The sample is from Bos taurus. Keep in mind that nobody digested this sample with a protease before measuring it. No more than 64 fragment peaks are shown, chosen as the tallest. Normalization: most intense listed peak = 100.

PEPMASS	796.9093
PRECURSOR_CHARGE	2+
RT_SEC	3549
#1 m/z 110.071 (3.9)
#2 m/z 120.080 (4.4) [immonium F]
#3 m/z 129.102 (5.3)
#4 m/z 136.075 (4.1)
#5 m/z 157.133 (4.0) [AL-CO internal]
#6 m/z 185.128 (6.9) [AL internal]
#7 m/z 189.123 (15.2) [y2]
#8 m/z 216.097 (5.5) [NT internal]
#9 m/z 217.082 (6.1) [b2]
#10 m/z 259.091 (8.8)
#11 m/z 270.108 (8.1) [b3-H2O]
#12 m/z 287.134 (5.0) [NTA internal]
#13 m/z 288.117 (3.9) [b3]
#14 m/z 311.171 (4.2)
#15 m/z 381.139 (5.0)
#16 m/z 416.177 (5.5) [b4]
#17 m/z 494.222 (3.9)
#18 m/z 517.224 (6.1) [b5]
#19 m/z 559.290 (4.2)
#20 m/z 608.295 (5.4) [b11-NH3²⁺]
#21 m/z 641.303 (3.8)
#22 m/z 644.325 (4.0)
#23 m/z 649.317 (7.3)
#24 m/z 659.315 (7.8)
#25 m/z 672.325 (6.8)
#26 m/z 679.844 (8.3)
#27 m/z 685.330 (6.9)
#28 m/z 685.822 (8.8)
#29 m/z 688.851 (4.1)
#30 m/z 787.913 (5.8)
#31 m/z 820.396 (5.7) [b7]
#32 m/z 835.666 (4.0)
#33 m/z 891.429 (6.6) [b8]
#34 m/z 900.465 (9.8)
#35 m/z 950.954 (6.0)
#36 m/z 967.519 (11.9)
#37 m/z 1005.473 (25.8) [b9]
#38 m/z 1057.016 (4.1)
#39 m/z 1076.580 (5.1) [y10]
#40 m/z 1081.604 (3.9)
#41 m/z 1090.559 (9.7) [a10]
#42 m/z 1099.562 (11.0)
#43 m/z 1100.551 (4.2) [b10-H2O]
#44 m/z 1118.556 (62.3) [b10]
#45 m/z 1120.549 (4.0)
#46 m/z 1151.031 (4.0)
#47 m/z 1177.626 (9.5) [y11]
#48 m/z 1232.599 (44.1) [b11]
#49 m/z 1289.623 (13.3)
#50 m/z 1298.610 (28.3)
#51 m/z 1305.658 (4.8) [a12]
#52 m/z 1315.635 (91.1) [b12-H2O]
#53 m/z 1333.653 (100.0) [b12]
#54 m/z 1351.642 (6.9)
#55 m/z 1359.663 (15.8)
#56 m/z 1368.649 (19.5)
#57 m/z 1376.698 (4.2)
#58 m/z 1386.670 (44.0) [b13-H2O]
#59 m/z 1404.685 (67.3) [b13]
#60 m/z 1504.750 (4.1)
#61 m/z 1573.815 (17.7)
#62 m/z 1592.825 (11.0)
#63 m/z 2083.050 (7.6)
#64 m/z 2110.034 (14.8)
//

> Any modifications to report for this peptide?
No.

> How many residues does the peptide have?
Length: 15 residues.

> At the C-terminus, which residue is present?
Glycine, symbol G.

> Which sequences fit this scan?
DTAQTFRANLNTALG (high)

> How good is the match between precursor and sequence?
Calculation gives m/z 796.9050, hence an error of +5.4 ppm.